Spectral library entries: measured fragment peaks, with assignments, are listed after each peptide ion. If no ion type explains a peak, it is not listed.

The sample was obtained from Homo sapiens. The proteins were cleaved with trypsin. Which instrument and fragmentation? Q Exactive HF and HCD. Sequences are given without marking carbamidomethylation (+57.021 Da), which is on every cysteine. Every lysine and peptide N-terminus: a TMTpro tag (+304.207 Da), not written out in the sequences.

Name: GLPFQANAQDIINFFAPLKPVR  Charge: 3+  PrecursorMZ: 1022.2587
BEGIN PEAKS
101.072|7 imm(Q)
120.081|5 imm(F)
175.119|11 y1
186.088|7 int(AN)
200.103|4 int(QA)
244.093|9 int(QD)
305.215|11 intact tag
314.146|5 int(QAN)
315.130|10 int(AQD)
362.236|29 b1
371.241|23 y3
373.188|16 int(PFQ)
429.174|9 int(NAQD)
447.326|20 a2
475.321|100 b2
507.344|13 y6++
542.862|6 y7++
616.397|4 y8++
643.449|6 int(PLK)
691.448|7 a4
719.443|33 b4
746.953|7 y10++
803.494|4 y11++
847.502|35 b5
860.039|5 y12++
918.540|23 b6
996.656|6 y6-NH3
1013.682|51 y6
1032.583|17 b7
1084.719|32 y7
1103.620|12 b8
1231.793|30 y8
1295.730|5 y20++
1346.704|14 b10
1378.855|19 y9
1459.786|5 b11
1492.899|34 y10
1605.985|20 y11
1719.074|6 y12
1834.094|5 y13
END PEAKS
Assignment confidence: 99%

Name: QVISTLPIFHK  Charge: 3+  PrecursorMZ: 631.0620
BEGIN PEAKS
110.072|46 imm(H)
120.081|11 imm(F)
183.150|22 int(LP-CO)
211.144|19 int(LP)
285.135|7 int(FH)
294.693|33 y2++
305.215|27 intact tag
358.213|5 int(PIF)
368.227|13 y3++
433.274|23 b1
451.321|100 y1
473.297|12 y5++
473.798|12 y5++ isotope
521.326|11 y6-NH3++
532.343|46 b2
588.379|44 y2
645.426|22 b3
714.449|10 b4-H2O
732.457|13 b4
735.449|28 y3
815.497|24 b5-H2O
816.499|25 b5-H2O isotope
833.507|20 b5
928.578|10 b6-H2O
929.586|11 b6-H2O isotope
945.587|20 y5
946.589|37 b6
END PEAKS
Assignment confidence: 99%

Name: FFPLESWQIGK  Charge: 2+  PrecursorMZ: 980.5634
BEGIN PEAKS
101.071|5 imm(Q)
120.081|9 imm(F)
159.092|8 imm(W)
183.150|4 int(PL-CO)
211.144|5 int(PL)
305.215|34 intact tag
340.187|12 int(PLE)
424.288|32 a1
427.220|6 int(PLES)
451.321|28 y1
452.284|100 b1
487.257|4 int(FPLE)
508.342|70 y2
571.358|23 a2
599.352|72 b2
621.427|35 y3
731.472|4 y4-H2O
732.464|8 y4-NH3
741.359|8 int(PLESWQ)
749.487|14 y4
781.492|4 a4
809.491|13 b4
935.563|7 y5
936.571|8 y5 isotope
938.534|15 b5
1022.602|12 y6
1023.599|13 y6 isotope
1025.559|11 b6
1026.569|13 b6 isotope
1151.634|4 y7
1152.643|5 y7 isotope
1183.651|4 a7
1211.651|5 b7
1212.645|6 b7 isotope
1339.700|7 b8
1361.772|8 y9
END PEAKS
Assignment confidence: 99%

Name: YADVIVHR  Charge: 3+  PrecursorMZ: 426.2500
BEGIN PEAKS
110.072|37 imm(H)
112.087|3 imm(R-NH3)
136.076|8 imm(Y)
156.593|5 y2++
157.108|2 y1-H2O
158.093|8 y1-NH3
175.119|49 y1
185.165|9 int(VI-CO)
187.071|4 int(AD)
206.127|3 y3++
213.160|3 int(VI)
237.135|8 int(VH)
262.669|2 y4++
294.168|4 y2-H2O
295.152|12 y2-NH3
305.215|15 intact tag
312.178|28 y2
350.219|4 int(IVH)
394.221|5 y3-NH3
411.247|65 y3
440.284|9 a1
468.278|36 b1
507.304|2 y4-NH3
511.321|3 a2
524.331|39 y4
539.315|18 b2
623.401|7 y5
654.343|100 b3
725.417|4 a4
738.426|4 y6
753.411|19 b4
809.465|3 y7
866.493|2 b5
END PEAKS
Assignment confidence: 99%